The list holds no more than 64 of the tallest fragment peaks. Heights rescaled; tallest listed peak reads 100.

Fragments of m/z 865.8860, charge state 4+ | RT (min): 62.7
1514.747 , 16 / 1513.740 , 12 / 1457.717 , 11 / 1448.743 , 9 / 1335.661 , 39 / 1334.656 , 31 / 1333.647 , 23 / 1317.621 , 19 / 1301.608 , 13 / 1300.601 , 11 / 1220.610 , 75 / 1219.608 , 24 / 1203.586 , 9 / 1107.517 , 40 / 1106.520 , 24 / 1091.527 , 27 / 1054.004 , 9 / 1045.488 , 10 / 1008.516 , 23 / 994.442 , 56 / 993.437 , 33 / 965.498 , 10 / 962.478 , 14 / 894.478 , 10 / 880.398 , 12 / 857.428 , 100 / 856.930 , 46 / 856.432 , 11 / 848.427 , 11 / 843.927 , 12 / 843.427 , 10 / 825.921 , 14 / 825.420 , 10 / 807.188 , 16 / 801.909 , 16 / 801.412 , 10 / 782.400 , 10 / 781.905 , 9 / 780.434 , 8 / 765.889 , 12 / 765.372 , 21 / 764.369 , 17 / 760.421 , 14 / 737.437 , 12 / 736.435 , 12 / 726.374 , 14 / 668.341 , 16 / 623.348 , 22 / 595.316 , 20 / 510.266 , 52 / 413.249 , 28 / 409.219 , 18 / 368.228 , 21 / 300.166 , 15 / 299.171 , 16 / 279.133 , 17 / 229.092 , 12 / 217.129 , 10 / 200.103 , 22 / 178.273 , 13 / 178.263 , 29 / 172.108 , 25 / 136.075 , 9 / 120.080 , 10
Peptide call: GTSNNNNNYNNFDNNNSNINNVNNK[Carbamidomethyl]SVSFR
Reliability: low, 40%
Competing matches: anything else (low, 60%)
Precursor neutral mass: 3459.515 Da
Peaks accounted for: {"409.22": "y3+", "595.32": "y5+", "780.43": "y6+", "894.48": "y7+", "1008.52": "y8+", "1335.66": "y11+", "668.34": "y11++", "1448.74": "y12+", "781.91": "y13++", "825.42": "y14++", "1054.00": "y18++", "1045.49": "y18-NH3++", "120.08": "F immonium", "136.08": "Y immonium", "782.40": "y13++ iso1", "825.92": "y14++ iso1"}

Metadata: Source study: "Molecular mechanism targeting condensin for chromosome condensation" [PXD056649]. Taxonomy: Saccharomyces cerevisiae. Sample details: material: recombinant Sgo1 (350-590) with Ycg1 (6-932, delta 499-555)-Brn1 (384-529); treatment: BS3 crosslinking; extract: gel band, trypsin digest. For digestion, trypsin was used. Mass spectrometer: Orbitrap Fusion Lumos.